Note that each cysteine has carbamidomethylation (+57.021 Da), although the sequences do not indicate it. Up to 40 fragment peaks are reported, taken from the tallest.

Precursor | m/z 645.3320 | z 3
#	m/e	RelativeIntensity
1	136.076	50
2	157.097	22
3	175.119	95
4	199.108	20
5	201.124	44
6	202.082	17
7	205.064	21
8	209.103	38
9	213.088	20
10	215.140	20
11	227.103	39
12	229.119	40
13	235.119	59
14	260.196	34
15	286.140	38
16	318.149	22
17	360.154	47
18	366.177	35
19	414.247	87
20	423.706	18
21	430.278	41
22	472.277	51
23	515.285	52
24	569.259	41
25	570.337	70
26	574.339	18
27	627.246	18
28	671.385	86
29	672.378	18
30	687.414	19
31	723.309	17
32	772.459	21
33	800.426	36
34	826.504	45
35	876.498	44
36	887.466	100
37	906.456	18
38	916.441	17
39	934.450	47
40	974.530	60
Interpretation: PHPAMLESALSETGVPAAR (confidence 0.90)
PTMs: none | Molecular formula: C83H136N24O27S | Error: +0.7 ppm | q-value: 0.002 | Protein's organism: Paracoccus denitrificans | Order not fixed by the main ion series: P1-H2, P3-A9, G14-V15, P16-A18
Peak identities: 175.119: y(1) | 235.119: b(2) | 414.247: y(4) | 570.337: y(6) | 671.385: y(7) | 800.426: y(8) | 887.466: y(9) | 906.456: a(9) | 916.441: b(9)-H2O | 934.450: b(9)

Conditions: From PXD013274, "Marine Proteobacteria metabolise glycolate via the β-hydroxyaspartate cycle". Sample origin: Paracoccus denitrificans PD1222. The study asks how marine Proteobacteria assimilate glyoxylate derived from glycolate, and proposes the β-hydroxyaspartate cycle. The proteome of Paracoccus denitrificans grown on glycolate was compared with growth on succinate, with four replicate cultures per carbon source. Proteins were digested with trypsin. What were the spectra measured on? Q Exactive.